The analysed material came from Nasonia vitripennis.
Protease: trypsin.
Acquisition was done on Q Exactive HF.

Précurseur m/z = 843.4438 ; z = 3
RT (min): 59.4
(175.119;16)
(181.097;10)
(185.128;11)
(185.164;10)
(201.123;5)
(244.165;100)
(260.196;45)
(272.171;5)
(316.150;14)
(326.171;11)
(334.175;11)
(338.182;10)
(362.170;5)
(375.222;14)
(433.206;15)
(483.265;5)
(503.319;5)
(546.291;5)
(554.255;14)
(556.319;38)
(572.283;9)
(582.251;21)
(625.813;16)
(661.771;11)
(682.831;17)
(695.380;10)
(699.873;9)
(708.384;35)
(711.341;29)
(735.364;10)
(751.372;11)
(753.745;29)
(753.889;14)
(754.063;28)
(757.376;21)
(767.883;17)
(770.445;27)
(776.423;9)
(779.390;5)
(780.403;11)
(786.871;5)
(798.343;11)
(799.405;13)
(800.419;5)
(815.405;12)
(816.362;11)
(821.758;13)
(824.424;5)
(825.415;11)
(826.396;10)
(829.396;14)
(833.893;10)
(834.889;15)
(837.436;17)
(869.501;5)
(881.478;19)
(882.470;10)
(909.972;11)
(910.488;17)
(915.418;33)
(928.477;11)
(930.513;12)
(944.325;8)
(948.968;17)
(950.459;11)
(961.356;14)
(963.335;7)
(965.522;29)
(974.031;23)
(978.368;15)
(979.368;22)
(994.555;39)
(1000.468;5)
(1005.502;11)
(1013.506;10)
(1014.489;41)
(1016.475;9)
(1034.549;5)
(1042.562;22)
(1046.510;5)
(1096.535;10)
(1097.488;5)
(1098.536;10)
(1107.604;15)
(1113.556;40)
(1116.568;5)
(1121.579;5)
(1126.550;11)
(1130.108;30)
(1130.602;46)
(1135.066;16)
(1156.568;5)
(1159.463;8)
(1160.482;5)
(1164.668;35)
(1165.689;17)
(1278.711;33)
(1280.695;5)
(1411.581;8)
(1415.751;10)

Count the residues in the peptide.
The peptide has 22 residues.

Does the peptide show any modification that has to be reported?
No modification to report.

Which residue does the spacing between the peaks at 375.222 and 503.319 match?
The residue mass of lysine (K) is 128.095, which matches the gap of 128.097.

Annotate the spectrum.
ion	m/z
y2	260.196
b3	316.150
internal SFV	334.175
y3	375.222
y4	503.319
a5	554.255
b5	582.251
b11^2+	625.813
b12^2+	682.831
y12-NH3^2+	699.873
y12^2+	708.384
b13^2+	711.341
b14^2+	767.883
b7-H2O	798.343
b7	816.362
b15^2+	824.424
prec-H2O^3+	837.436
y7	881.478
b8	915.418
y16^2+	930.513
y17-NH3^2+	965.522
y17^2+	974.031
y8	994.555
b18^2+	1013.506
b9	1014.489
y18^2+	1042.562
b10	1113.556
b20-NH3^2+	1126.550
b20^2+	1135.066
y10	1164.668
y11	1278.711
y12	1415.751

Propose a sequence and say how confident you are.
SDIEHSFVVVHNGIITNYKDIK - secure, 99%

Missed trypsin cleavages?
The missed-cleavage count is 1, with no cut after K19.

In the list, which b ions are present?
b3, b5, b7, b8, b9, b10, b11, b12, b13, b14, b15, b18 and b20.

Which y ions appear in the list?
y2, y3, y4, y7, y8, y10, y11, y12, y16, y17 and y18.

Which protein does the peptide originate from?
glutamine--fructose-6-phosphate transaminase (isomerizing) (100122547, A0A7M7IND0), residues 105 to 126.